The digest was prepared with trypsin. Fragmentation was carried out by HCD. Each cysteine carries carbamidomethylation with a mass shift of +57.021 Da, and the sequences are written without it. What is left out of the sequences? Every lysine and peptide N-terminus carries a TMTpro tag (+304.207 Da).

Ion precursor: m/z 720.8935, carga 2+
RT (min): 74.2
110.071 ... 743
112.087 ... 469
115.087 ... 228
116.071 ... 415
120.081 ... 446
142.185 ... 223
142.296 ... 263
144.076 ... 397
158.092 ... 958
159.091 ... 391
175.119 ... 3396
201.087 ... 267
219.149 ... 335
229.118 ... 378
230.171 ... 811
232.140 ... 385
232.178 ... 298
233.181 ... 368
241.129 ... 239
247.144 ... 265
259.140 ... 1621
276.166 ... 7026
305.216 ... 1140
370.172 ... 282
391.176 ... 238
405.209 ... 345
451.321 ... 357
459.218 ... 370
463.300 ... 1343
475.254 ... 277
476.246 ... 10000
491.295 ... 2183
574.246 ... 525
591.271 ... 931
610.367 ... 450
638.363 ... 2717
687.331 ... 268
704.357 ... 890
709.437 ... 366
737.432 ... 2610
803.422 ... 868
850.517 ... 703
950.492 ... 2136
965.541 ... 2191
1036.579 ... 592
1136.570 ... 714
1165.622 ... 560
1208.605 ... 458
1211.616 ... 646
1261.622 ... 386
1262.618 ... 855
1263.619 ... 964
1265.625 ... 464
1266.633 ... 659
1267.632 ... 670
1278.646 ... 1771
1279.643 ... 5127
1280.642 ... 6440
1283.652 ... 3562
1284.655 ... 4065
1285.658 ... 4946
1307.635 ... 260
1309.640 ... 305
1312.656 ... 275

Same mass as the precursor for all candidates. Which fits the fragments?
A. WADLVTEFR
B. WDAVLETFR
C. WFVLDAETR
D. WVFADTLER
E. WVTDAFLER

C (WFVLDAETR). b and y ions matched to peaks: 3 for A, 3 for B, 15 for C, 5 for D and 3 for E.

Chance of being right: 99%
Fragment matches: y4 (476.246), y2 (276.166), y1 (175.119), b2 (638.363), b3 (737.432), b5 (965.541), b1 (491.295), y8 (950.492), y2-NH3 (259.140), a1 (463.300), cleaved tag (305.216), y1-NH3 (158.092), y5 (591.271), y6 (704.357), y7 (803.422), b4 (850.517), b6 (1036.579), b7 (1165.622), y5-NH3 (574.246), immonium R-NH3 (112.087), a2 (610.367), immonium F (120.081), immonium W (159.091), int(LD) (229.118), y4-NH3 (459.218), a3 (709.437), y3 (405.209), int(FV-CO) (219.149), int(FVLD) (475.254), y6-NH3 (687.331), int(AE) (201.087), int(FV) (247.144)